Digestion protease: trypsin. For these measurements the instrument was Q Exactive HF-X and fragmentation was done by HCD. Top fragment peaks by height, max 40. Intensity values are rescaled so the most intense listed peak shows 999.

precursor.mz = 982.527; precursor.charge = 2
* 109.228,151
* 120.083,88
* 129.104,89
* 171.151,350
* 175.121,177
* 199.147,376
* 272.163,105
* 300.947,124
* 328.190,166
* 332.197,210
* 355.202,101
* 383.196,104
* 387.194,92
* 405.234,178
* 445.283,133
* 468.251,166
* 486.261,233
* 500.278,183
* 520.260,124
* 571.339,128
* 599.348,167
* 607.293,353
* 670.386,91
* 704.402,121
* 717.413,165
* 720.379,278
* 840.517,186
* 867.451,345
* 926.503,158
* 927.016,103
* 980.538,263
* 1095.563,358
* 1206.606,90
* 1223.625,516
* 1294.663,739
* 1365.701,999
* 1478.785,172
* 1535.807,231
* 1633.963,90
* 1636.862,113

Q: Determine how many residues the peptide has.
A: Length: 18 residues.

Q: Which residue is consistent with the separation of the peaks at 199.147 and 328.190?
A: Subtraction gives 129.043, which matches the residue mass of glutamate (E) (129.043).

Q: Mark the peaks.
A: immonium F = 120.083; a2 = 171.151; y1 = 175.121; b2 = 199.147; internal-TGI = 272.163; b3 = 328.190; internal-VETG = 387.194; y3 = 405.234; b5-H2O = 468.251; b5 = 486.261; y4 = 520.260; b6 = 599.348; y5 = 607.293; b7 = 670.386; y6 = 720.379; y7 = 867.451; y8 = 980.538; y9 = 1095.563; y10-NH3 = 1206.606; y10 = 1223.625; y11 = 1294.663; y12 = 1365.701; y13 = 1478.785; y14 = 1535.807; y15 = 1636.862

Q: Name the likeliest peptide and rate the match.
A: VVETGIAAQDLFLSDMVR
Estimated confidence: 99%